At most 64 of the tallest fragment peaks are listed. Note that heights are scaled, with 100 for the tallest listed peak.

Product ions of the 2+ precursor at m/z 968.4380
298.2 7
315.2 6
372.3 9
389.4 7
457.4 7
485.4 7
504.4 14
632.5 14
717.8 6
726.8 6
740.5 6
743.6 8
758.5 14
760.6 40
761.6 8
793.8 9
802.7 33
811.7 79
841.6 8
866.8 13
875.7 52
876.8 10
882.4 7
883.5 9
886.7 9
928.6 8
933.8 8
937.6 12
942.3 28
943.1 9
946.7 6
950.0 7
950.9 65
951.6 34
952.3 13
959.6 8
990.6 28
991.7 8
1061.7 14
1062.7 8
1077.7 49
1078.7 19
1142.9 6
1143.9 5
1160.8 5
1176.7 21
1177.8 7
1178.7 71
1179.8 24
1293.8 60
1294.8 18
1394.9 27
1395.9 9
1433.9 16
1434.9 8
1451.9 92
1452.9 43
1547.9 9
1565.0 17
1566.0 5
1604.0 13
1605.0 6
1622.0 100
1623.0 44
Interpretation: WQGLGTDTSDDQQDITR
Confidence: very high
Modified residues: none; Molecular formula: C79H122N24O33; Calculated monoisotopic mass: 1934.8606 Da; Precursor mass error: +0.4 ppm; Intensity explained: 83%; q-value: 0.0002; Neutral mass: 1934.861 Da; Residues whose order the peaks leave open: W1-Q2, I15-R17
Identified fragments: y15 at 1622.0, y13 at 1451.9, y15^2 at 811.7, y10 at 1178.7, y11 at 1293.8, y7 at 875.7, y9 at 1077.7, y15 13C at 1623.0, y13 13C at 1452.9, y6 at 760.6, y15-18^2 at 802.7, y8 at 990.6, y12 at 1394.9, y10 13C at 1179.8, b11 at 1176.7, y9 13C at 1078.7, y11 13C at 1294.8, y14 at 1565.0, y13-18 at 1433.9, y4 at 504.4, b7 at 758.5, b10 at 1061.7, y5 at 632.5, y15-18 at 1604.0, y16-18^2 at 866.8, y7 13C at 876.8, y12 13C at 1395.9, b14 or y14-17 at 1547.9, b3 at 372.3, y13-18 13C at 1434.9, y6-17 at 743.6, precursor-18^2 at 959.6, y8 13C at 991.7, b10 13C at 1062.7, b8-18 at 841.6, b9-18 at 928.6, y6 13C at 761.6, a4 at 457.4, b2-17 at 298.2, b4 at 485.4, b11 13C at 1177.8, y3 at 389.4, b2 at 315.2, b7-18 at 740.5, y13^2 at 726.8, y15-18 13C at 1605.0, b9 at 946.7, y10-18 at 1160.8, y14 13C at 1566.0

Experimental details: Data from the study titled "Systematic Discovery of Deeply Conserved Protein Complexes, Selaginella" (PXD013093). The analysed material came from Selaginella moellendorffii. Sample conditions: run type: fraction series; material: green tissue; extract: native protein extract, size exclusion chromatography; fraction: SEC fraction 05. Proteolytic enzyme: trypsin. Note that the instrument was Orbitrap Fusion Lumos. Fragment tolerance: 0.5 m/z.